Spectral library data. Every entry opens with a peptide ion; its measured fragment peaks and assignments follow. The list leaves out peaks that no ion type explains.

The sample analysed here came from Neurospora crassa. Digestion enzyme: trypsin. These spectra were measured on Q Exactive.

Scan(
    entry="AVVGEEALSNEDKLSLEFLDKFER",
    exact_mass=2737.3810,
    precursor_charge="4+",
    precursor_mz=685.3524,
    mzs=[102.0560,120.0810,129.1030,143.1180,157.0980,159.0770,171.1130,175.1190,187.0720,201.0880,201.1240,202.0820,226.1190,244.1300,259.0930,286.1410,312.1190,316.1150,330.1300,387.1510,451.2320,477.7560,579.3260,642.3440,694.3520,762.9250,807.4350,820.4320,884.9520,941.9830,954.5060,985.5030,1042.0450,1083.5520,1196.6370,1283.6630,1396.7560],
    intensities=[15,33,20,100,28,14,58,13,32,10,5,7,5,5,6,9,4,16,5,12,10,8,29,5,21,7,15,6,4,6,20,19,8,17,9,27,13],
    label=["immonium E","immonium F","internal VG-CO","a2","internal VG","internal GE-CO","b2","y1","internal GE","internal EA","internal LS","internal SN","y3++","internal DK","internal EE","internal VGE","internal EEA-H2O","internal GEE","internal EEA","internal GEEA","y3","y7++","y4","y10++","y5","y12++","y6","y13++","y14++","y15++","y7","y16++","y17++","y8","y9","y10","y11"]
)
Confidence: very high

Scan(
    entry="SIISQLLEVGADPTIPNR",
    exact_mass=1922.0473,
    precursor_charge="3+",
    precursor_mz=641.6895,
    mzs=[101.0720,102.0560,129.0670,129.1030,157.0980,171.1130,173.1290,175.1200,181.0970,183.1130,197.1290,199.1090,199.1800,201.1240,212.1040,215.1400,216.0990,227.1760,242.1500,243.1340,244.0940,296.1980,311.1710,314.2080,329.1830,343.1640,349.2040,369.1890,383.2330,386.2160,442.2690,499.3000,511.2900,600.3500,679.3880,680.3780,697.4010,812.4230,940.4880,1039.5500],
    intensities=[13,12,10,19,6,10,52,21,9,6,5,13,7,33,5,5,15,9,5,10,11,6,10,6,18,7,17,17,6,55,9,11,8,17,11,6,100,8,13,6],
    label=["immonium Q","immonium E","internal GA","internal VG-CO","internal VG","internal PT-CO","a2","y1","internal PT-H2O","b2-H2O","internal TI-H2O","internal PT","internal II-CO","b2","internal PN","internal TI","internal SQ","internal II","internal QL","internal LE","internal GAD","b3-H2O","internal ISQ-H2O","b3","internal ISQ","internal VGAD","y6++","y3-NH3","b4-H2O","y3","internal IISQ","y4","b5-H2O","y5","y6-H2O","y6-NH3","y6","y7","y9","y10"]
)
Confidence: very high

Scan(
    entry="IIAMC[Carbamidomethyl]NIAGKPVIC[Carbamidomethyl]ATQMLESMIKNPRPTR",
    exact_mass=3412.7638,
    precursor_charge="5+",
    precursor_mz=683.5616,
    mzs=[101.0720,104.0540,133.0440,169.1340,175.0910,175.1200,186.1240,197.1290,199.1810,200.1400,203.0860,227.1760,228.1350,230.1140,257.1620,275.0810,292.0790,298.2140,310.2130,363.1150,373.2210,388.1670,406.1230,459.2030,556.8230,600.3400,609.3480,664.8600,721.4040,723.3940,786.9240,842.4430,850.9550,901.4780,936.9980,1008.5080,1017.0120,1073.5570,1163.1021,1171.6160],
    intensities=[6,11,18,15,11,17,17,12,100,9,6,37,7,5,6,18,6,10,6,6,6,10,5,5,6,30,5,35,35,5,31,12,15,20,14,5,21,14,8,40],
    label=["immonium Q","immonium M","immonium C(cam)","internal PV-CO","internal AM-CO","y1","internal GK","internal PV","a2","internal NI-CO","internal AM","b2","internal NI","internal TQ","internal AGK","internal C[Carbamidomethyl]N","internal MC[Carbamidomethyl]","b3","internal PVI","internal AMC[Carbamidomethyl]","y3","internal C[Carbamidomethyl]NI","internal MC[Carbamidomethyl]N","internal C[Carbamidomethyl]NIA","y9++","y10++","y5-NH3","y11++","y12++","y6-NH3","y13++","y14-NH3++","y14++","y15++","y16++","y17-NH3++","y17++","y18++","y20-NH3++","y20++"]
)
Confidence: very high

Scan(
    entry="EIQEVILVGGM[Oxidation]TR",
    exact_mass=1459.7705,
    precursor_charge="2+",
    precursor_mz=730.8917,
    mzs=[101.0720,102.0560,175.1190,215.1400,225.1240,243.1350,327.2040,339.1670,342.2040,353.1830,357.1780,371.1930,416.2240,473.2480,480.2270,482.2260,500.2360,537.2460,572.3170,581.3000,599.3090,636.3150,685.4020,749.3980,798.4860,862.4860,897.5570,961.5520,1026.5950],
    intensities=[46,11,28,61,25,27,10,12,10,69,28,27,15,86,10,40,38,71,54,16,20,44,79,43,100,47,37,15,33],
    label=["immonium Q","a1","y1","a2","b2-H2O","b2","internal LVGG","internal QEV-H2O","internal EVI","b3-H2O","internal QEV","b3","y4-CH4SO","y5-CH4SO","y4","b4-H2O","b4","y5","y6-CH4SO","b5-H2O","b5","y6","y7-CH4SO","y7","y8-CH4SO","y8","y9-CH4SO","y9","y10-CH4SO"]
)
Confidence: very high